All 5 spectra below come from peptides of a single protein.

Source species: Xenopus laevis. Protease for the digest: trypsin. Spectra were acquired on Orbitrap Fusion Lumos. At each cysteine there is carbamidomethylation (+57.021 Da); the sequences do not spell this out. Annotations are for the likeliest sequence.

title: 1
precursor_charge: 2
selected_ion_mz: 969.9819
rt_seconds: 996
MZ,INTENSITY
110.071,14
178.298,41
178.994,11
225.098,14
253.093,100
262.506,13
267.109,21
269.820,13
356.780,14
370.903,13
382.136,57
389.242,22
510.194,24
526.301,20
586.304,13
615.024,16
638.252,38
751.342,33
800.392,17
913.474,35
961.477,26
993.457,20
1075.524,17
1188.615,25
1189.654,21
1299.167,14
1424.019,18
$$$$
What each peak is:
ion	m/z
y3	389.24
y4	526.30
y8	1075.52
y9	1188.62
b2	253.09
b3	382.14
b4	510.19
b5	638.25
b6	751.34
b8	993.46
y9-NH3^2+	586.30
a2	225.10
p-NH3^2+	961.48
int HE	267.11
imm H	110.07
Sequence: DHEQQILEYKEHLEK
ID confidence: 0.99

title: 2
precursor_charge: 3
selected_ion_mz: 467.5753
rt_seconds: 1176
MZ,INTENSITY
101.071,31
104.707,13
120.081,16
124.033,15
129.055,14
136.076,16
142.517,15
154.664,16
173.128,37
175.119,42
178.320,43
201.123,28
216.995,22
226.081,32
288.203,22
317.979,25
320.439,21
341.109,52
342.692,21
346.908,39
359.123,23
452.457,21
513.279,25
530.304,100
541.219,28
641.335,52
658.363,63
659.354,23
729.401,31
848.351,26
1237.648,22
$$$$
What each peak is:
ion	m/z
y1	175.12
y2	288.20
y4	530.30
y5	658.36
y6	729.40
b3	359.12
y4-NH3	513.28
y5-NH3	641.34
b2-H2O	226.08
b3-H2O	341.11
int LS-CO	173.13
int LS	201.12
imm Q	101.07
Sequence: ENDLSLAQNQLR
ID confidence: 0.99

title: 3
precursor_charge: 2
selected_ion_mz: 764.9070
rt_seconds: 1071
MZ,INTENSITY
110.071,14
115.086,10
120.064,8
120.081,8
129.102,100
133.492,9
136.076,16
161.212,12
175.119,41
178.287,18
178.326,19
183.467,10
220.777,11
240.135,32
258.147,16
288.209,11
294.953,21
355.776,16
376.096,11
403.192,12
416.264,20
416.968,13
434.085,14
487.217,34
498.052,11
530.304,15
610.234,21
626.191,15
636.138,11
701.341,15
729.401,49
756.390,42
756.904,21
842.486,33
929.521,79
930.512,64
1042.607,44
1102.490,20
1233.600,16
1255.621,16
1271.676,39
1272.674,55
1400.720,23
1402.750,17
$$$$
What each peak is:
ion	m/z
y1	175.12
y2	288.21
y3	416.26
y4	530.30
y6	729.40
y7	842.49
y8	929.52
y9	1042.61
y11	1271.68
y12	1400.72
b2	258.15
b4	487.22
b2-H2O	240.14
p-NH3^2+	756.39
y11 isotope	1272.67
Sequence: KENDLSLAQNQLR
ID confidence: 0.99

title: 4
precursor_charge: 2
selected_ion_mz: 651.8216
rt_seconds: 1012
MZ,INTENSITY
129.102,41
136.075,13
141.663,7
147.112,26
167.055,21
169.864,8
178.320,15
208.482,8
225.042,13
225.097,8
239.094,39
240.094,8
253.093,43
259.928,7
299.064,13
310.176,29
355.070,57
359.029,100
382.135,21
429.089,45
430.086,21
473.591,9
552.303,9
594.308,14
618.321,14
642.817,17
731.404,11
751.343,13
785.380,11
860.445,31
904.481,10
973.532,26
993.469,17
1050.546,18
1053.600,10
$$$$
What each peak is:
ion	m/z
y1	147.11
y2	310.18
y4	552.30
y8	1050.55
y9^2+	594.31
b2	253.09
b3	382.14
b6	751.34
b8	993.47
y1-H2O	129.10
y7-NH3	904.48
a2	225.10
p-H2O^2+	642.82
imm Y	136.08
Sequence: DHEQQILEYK
ID confidence: 0.99
Likely interfering peptide: NSKIEISELNR (2+, m/z 651.85): y5 618.32, y6 731.40, y7 860.45, y8 973.53

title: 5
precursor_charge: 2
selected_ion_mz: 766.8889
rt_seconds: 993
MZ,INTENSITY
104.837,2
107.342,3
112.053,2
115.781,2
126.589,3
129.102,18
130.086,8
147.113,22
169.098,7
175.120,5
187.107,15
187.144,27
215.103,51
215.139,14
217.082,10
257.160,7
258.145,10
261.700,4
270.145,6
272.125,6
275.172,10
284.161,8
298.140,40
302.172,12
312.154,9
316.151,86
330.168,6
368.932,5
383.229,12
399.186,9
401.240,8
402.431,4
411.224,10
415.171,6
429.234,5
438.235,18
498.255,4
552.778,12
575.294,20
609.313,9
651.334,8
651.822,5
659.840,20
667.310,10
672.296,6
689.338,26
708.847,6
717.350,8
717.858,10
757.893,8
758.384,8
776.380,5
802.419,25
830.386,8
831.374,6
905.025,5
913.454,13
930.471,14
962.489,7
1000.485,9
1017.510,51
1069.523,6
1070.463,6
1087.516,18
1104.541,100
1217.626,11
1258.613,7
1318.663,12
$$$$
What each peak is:
ion	m/z
y1	147.11
y2	275.17
y3	438.24
y4	575.29
y5	689.34
y6	802.42
y7	930.47
y8	1017.51
y9	1104.54
y9^2+	552.78
y10	1217.63
y10^2+	609.31
y11	1318.66
y11^2+	659.84
y12^2+	717.35
b2	215.10
b3	316.15
b4	429.23
b11	1258.61
y1-H2O	129.10
y1-NH3	130.09
y2-H2O	257.16
y2-NH3	258.15
y7-NH3	913.45
y8-NH3	1000.49
y9-NH3	1087.52
y12-NH3^2+	708.85
b3-H2O	298.14
b4-H2O	411.22
b5-H2O	498.26
a2	187.11
a4	401.24
int TL-CO	187.14
int TL	215.14
int DT	217.08
int TLS-H2O	284.16
int TLS	302.17
int DTL-H2O	312.15
int DTL	330.17
int NHY	415.17
y12^2+ isotope	717.86
Sequence: VDTLSSQLNHYQK
ID confidence: 0.99

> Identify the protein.
Lamin-B3 (lmnb3.L, P10999).

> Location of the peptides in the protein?
KENDLSLAQNQLR (122-134), ENDLSLAQNQLR (123-134), DHEQQILEYK (250-259), DHEQQILEYKEHLEK (250-264), VDTLSSQLNHYQK (298-310).

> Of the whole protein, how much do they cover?
Sequence coverage: 41/583 residues, 7%.